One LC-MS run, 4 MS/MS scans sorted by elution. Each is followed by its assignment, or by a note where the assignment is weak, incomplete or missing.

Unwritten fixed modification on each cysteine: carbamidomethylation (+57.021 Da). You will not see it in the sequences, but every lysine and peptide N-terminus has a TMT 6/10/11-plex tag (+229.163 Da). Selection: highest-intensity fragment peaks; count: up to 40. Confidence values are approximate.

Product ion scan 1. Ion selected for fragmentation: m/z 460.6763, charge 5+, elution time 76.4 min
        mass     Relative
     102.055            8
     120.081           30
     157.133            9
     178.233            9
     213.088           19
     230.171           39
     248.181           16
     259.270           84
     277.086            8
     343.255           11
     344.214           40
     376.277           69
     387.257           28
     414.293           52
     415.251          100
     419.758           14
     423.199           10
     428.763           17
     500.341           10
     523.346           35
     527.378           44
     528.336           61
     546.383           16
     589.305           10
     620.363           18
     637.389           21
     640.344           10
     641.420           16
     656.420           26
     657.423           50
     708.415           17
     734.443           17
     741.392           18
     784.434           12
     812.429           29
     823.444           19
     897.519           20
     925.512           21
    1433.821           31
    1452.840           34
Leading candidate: NAIIATGSRPIELPNFK (99%)
Bond coverage: 9 of 16
Source protein: Dihydrolipoyl dehydrogenase (pdhD, P21880)
Organism: Bacillus subtilis
Ion assignments: 415.251 = b2, 376.277 = y1, 528.336 = b3, 344.214 = b1, 230.171 = cleaved tag, 523.346 = y2, 1452.840 = b12, 120.081 = imm(F), 387.257 = a2, 637.389 = y3, 620.363 = y3-NH3, 734.443 = y4, 641.420 = b4, 500.341 = a3, 102.055 = imm(E)

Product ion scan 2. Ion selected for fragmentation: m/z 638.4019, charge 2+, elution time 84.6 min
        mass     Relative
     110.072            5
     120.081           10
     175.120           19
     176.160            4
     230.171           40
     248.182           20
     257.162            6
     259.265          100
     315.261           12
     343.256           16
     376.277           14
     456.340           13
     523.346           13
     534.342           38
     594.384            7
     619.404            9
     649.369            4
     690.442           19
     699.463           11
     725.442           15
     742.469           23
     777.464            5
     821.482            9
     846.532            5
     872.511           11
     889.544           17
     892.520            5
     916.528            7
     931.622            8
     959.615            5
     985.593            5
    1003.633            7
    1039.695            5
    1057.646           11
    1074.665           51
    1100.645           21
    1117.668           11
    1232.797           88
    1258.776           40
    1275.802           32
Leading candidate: ISFLQAIVR (90%)
Bond coverage: 6 of 8
Source protein: YczC (B4122_1078, A0AAP1E597)
Organism: Bacillus subtilis
Ion assignments: 230.171 = cleaved tag, 1275.802 = precursor, 175.120 = y1, 690.442 = b4, 889.544 = b6, 343.256 = b1, 315.261 = a1, 872.511 = b6-NH3, 699.463 = y6, 120.081 = imm(F), 916.528 = y8-NH3, 257.162 = y2-NH3, 985.593 = b7-NH3, 846.532 = y7

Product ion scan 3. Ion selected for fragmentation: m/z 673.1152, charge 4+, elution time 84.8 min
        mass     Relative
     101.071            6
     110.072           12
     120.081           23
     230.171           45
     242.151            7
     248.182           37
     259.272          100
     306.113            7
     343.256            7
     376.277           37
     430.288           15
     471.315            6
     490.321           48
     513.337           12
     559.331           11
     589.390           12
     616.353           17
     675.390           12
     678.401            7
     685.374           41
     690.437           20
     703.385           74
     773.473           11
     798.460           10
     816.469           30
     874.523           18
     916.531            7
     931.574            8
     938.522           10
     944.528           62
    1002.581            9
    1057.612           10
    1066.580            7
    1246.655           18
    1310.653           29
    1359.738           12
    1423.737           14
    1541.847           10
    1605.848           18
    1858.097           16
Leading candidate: KM(ox)M(ox)DANEIISFIQNSTK (35%) / anything else (65%)
Ion assignments: 230.171 = cleaved tag, 376.277 = y1, 1310.653 = b7, 120.081 = imm(F), 1246.655 = b7-CH4SO, 1605.848 = b10-H2O, 1423.737 = b8, 1359.738 = b8-CH4SO, 678.401 = y4, 101.071 = imm(Q)

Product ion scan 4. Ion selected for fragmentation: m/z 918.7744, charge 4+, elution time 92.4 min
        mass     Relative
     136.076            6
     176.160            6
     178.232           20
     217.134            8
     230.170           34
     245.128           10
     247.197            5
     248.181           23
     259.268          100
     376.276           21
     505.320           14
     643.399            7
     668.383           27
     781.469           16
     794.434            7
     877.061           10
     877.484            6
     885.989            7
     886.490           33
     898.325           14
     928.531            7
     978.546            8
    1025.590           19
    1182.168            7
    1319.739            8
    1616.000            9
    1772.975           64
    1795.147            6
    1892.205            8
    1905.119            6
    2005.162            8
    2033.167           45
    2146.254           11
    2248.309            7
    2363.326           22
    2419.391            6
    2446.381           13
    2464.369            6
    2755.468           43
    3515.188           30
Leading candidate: KTTQWSEIKNEITDTLAPFLYEK (90%)
Bond coverage: 9 of 22
Source protein: Ribonuclease J1 (rnjA, Q45493)
Organism: Bacillus subtilis
Ion assignments: 2033.167 = b11, 230.170 = cleaved tag, 668.383 = y3, 376.276 = y1, 1025.590 = y6, 781.469 = y4, 505.320 = y2, 2146.254 = b12, 1319.739 = b7, 2005.162 = a11, 928.531 = y5, 2464.369 = y17-H2O, 136.076 = imm(Y)

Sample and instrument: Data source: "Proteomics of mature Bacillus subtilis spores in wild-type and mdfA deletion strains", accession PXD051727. The sample analysed here came from Bacillus subtilis PY79. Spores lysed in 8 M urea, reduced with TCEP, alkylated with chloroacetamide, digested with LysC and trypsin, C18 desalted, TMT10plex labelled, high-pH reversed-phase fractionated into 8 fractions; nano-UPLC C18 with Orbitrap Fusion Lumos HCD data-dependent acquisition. Experimental condition: strain: PY79; material: mature spores; extract: high pH reversed-phase peptide fraction; fraction: 7. Enzyme used for proteolysis: trypsin.